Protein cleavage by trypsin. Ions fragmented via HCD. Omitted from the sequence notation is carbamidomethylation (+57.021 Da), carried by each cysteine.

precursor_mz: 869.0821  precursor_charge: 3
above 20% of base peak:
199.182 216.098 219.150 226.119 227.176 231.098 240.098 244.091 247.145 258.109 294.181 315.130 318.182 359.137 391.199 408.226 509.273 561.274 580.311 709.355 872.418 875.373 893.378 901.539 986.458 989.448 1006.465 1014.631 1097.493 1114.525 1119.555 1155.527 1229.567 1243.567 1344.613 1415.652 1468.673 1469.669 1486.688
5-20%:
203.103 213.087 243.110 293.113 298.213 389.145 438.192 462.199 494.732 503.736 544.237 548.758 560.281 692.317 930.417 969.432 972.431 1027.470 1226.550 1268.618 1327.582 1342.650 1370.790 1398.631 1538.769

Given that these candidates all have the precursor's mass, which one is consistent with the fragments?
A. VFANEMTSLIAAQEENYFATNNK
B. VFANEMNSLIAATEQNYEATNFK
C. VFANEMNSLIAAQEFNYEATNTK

Option B: VFANEMNSLIAATEQNYEATNFK. b and y ions that find a matching peak: 5 for A, 19 for B and 10 for C.

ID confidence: 0.99
Ions assigned: 199.182 [LI-CO internal], 203.103 [TE-CO internal], 213.087 [TE-H2O internal], 216.098 [TN internal], 219.150 [a2], 227.176 [LI internal], 231.098 [TE internal], 240.098 [EQ-H2O internal], 243.110 [QN internal], 247.145 [b2], 258.109 [EQ internal], 293.113 [YE internal], 294.181 [y2], 298.213 [LIA internal], 315.130 [ANE internal], 318.182 [b3], 391.199 [y3-NH3], 408.226 [y3], 462.199 [FANE internal], 509.273 [y4], 544.237 [b5-NH3], 548.758 [y9-H2O++], 561.274 [b5], 580.311 [y5], 692.317 [b6], 709.355 [y6], 872.418 [y7], 875.373 [b8-H2O], 893.378 [b8], 969.432 [y8-NH3], 986.458 [y8], 989.448 [b9-NH3], 1006.465 [b9], 1097.493 [y9-NH3], 1114.525 [y9], 1119.555 [b10], 1226.550 [y10-NH3], 1243.567 [y10], 1327.582 [y11-NH3], 1344.613 [y11], 1398.631 [y12-NH3], 1415.652 [y12], 1468.673 [y13-H2O], 1469.669 [y13-NH3], 1486.688 [y13]